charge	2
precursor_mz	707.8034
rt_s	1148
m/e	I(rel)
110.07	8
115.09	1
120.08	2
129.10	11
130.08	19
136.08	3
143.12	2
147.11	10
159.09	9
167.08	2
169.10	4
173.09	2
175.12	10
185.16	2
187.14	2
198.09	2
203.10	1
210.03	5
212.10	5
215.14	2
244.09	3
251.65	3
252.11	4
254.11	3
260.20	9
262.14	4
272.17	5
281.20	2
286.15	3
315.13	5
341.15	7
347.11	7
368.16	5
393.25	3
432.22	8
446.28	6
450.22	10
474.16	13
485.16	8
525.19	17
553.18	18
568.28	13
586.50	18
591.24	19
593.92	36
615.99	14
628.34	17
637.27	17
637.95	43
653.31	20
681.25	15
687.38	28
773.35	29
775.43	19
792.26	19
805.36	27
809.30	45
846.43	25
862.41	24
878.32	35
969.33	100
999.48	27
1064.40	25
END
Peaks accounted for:
- 147.11: y1
- 260.20: y2
- 446.28: y3
- 862.41: y6
- 999.48: y7
- 553.18: b5
- 681.25: b6
- 809.30: b7
- 969.33: b8
- 485.16: b8^2
- 129.10: y1-H2O
- 525.19: a5
- 110.07: Imm-H
- 159.09: Imm-W
Best hit: C[+57.0215]GSQ[-17.0265]HQQC[+57.0215]WLK
Confidence: leaning, 70%
Lower-ranked matches: none found
Observed mass: 1413.592 Da

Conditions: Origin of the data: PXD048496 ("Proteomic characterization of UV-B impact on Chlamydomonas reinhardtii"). Origin (species): Chlamydomonas reinhardtii. The sample: material: cells, membrane-enriched pellet; treatment: UV-B; time: 16 h; medium: High Salt Medium. The enzyme used for digestion was trypsin. The spectra were recorded on Q Exactive HF.